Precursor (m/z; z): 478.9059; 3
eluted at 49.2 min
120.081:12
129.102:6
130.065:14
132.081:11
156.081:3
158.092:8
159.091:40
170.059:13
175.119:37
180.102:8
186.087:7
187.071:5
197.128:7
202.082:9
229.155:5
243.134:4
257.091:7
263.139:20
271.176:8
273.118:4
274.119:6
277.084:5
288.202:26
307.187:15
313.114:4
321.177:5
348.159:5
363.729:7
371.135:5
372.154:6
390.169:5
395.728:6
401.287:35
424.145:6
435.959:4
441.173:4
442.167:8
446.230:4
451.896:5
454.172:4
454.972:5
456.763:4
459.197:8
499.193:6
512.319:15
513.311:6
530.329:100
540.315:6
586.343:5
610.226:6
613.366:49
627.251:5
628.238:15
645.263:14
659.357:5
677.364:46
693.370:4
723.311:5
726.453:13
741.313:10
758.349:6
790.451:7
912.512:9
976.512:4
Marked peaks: {"y_1-NH3": 158.092, "W immonium": 159.091, "y_1": 175.119, "int. NA": 186.087, "int. GE": 187.071, "int. SN": 202.082, "int. EL": 243.134, "y_2-NH3": 271.176, "int. SNA": 273.118, "b_2": 274.119, "int. M[Oxidation]E": 277.084, "y_2": 288.202, "y_6-CH4SO++": 363.729, "b_3-NH3": 371.135, "int. ELM[Oxidation]": 390.169, "y_6++": 395.728, "y_3": 401.287, "b_4-NH3": 442.167, "b_4": 459.197, "b_5-NH3": 499.193, "y_4-H2O": 512.319, "y_4": 530.329, "y_5-CH4SO": 613.366, "b_6-H2O": 627.251, "b_6-NH3": 628.238, "b_6": 645.263, "y_5-H2O": 659.357, "y_5": 677.364, "y_6-CH4SO": 726.453, "b_7-NH3": 741.313, "b_7": 758.349, "y_6": 790.451, "y_8-CH4SO": 912.512, "y_8": 976.512}
Proposed peptide: WSNAGELM[Oxidation]ELIR
ID confidence: 99%
PTMs: oxidation on M8; Formula: C62H99N17O20S; Precursor error: -1.0 ppm; Protein match: Translation initiation factor eIF2B subunit beta (EIF2B2, P49770); Residues: 51-62; Species: Homo sapiens; Precursor neutral mass: 1433.696 Da

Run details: Source organism: Homo sapiens. Proteins were subjected to digestion with trypsin. Fragment ions were generated by HCD.